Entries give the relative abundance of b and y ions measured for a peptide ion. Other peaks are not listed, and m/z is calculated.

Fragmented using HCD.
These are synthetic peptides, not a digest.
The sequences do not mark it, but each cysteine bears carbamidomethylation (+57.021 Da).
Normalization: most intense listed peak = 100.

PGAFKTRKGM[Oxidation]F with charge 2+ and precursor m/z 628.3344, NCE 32
155.081 64 b2
166.086 83 y1
226.119 100 b3
313.122 19 y2
373.187 31 b4
442.245 12 y7 2+
443.767 17 b8 2+
501.282 12 b5
515.779 22 y8 2+
545.795 33 b10 2+
551.297 39 y9 2+
579.808 73 y10 2+
654.339 21 y5
755.387 44 y6
758.431 10 b7
883.482 33 y7
1030.550 24 y8
1101.587 14 y9
1158.609 12 y10

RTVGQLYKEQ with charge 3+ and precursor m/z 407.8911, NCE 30
147.076 11 y1
207.627 3 b4 2+
258.156 27 b2
271.656 3 b5 2+
276.119 13 y2
284.142 6 y4 2+
340.684 2 y5 2+
357.224 51 b3
404.214 51 y3
414.246 76 b4
538.298 4 b9 2+
542.305 100 b5
567.277 72 y4
655.389 10 b6
680.361 18 y5
818.452 3 b7

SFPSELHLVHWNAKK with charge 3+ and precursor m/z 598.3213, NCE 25
147.113 3 y1
235.108 16 b2
498.293 2 y8 2+
566.822 2 y9 2+
623.364 2 y10 2+
646.367 2 y5
687.886 3 y11 2+
731.402 10 y12 2+
779.928 100 y13 2+
783.426 3 y6
882.494 2 y7

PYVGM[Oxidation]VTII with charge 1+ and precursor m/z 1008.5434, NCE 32
261.123 78 b2
360.192 52 b3
417.213 41 b4
564.249 100 b5
663.317 77 b6
764.365 46 b7
877.449 17 b8

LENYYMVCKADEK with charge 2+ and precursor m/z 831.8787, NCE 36
147.113 37 y1
243.134 100 b2
276.155 42 y2
357.177 78 b3
391.182 20 y3
462.219 44 y4
520.240 14 b4
572.262 7 y9 2+
590.314 38 y5
750.345 60 y6
849.413 68 y7
980.454 79 y8
1143.517 57 y9
1306.581 14 y10

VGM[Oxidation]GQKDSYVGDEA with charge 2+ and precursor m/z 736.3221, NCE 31
157.097 12 b2
219.098 41 y2
304.133 17 b3
334.124 17 y3
361.154 5 b4
391.146 35 y4
489.213 27 b5
490.214 39 y5
491.719 28 b9 2+
492.219 12 y9 2+
541.253 17 b10 2+
569.763 7 b11 2+
617.308 13 b6
627.277 59 b12 2+
653.278 7 y6
691.798 8 b13 2+
732.334 13 b7
819.367 27 b8
982.430 100 b9
983.432 53 y9
1081.498 85 b10
1138.520 16 b11
1168.512 8 y11
1253.547 40 b12

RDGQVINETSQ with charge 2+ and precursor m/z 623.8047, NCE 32
147.076 100 y1
234.108 86 y2
272.135 6 b2
278.646 2 b5 2+
329.157 2 b3
335.156 13 y3
335.188 2 b6 2+
392.209 3 b7 2+
456.730 13 b8 2+
457.215 23 b4
464.199 2 y4
507.254 3 b9 2+
556.284 67 b5
578.242 4 y5
669.368 82 b6
783.411 46 b7
912.453 67 b8
1013.501 42 b9
1100.533 27 b10

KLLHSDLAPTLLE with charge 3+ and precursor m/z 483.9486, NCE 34
148.060 100 y1
261.145 40 y2
347.698 2 b6 2+
355.270 2 b3
404.240 7 b7 2+
439.758 32 b8 2+
488.285 22 b9 2+
492.329 5 b4
538.809 34 b10 2+
579.361 1 b5
595.351 8 b11 2+
694.388 5 b6
807.472 9 b7
878.509 50 b8
1076.610 12 b10
1189.694 3 b11